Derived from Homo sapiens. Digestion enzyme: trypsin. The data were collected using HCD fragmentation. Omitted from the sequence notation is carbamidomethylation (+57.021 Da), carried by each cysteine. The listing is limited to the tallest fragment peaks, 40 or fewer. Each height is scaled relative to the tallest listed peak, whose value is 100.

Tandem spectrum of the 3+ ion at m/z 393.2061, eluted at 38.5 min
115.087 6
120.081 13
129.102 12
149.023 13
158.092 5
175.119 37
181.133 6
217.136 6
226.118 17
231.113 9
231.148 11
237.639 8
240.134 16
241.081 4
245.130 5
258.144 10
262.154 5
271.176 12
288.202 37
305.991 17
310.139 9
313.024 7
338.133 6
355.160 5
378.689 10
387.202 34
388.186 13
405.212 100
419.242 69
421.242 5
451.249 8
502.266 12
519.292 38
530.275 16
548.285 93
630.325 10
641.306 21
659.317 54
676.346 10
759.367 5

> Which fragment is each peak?
y1 = 175.119; y2 = 288.202; y3 = 419.242; y4 = 548.285; y5 = 676.346; y6^2 = 387.202; b2 = 258.144; b3 = 405.212; b4 = 502.266; b5 = 630.325; b6 = 759.367; y1-17 = 158.092; y2-17 = 271.176; y4-18 = 530.275; y5-17 = 659.317; y6-17^2 = 378.689; b2-18 = 240.134; b3-17 = 388.186; internal-PQ = 226.118; internal-FP = 245.130; internal-PQE = 355.160; Imm-F = 120.081

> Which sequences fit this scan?
KEFPQEMLR
Conf.: high
Alternative assignments: n/a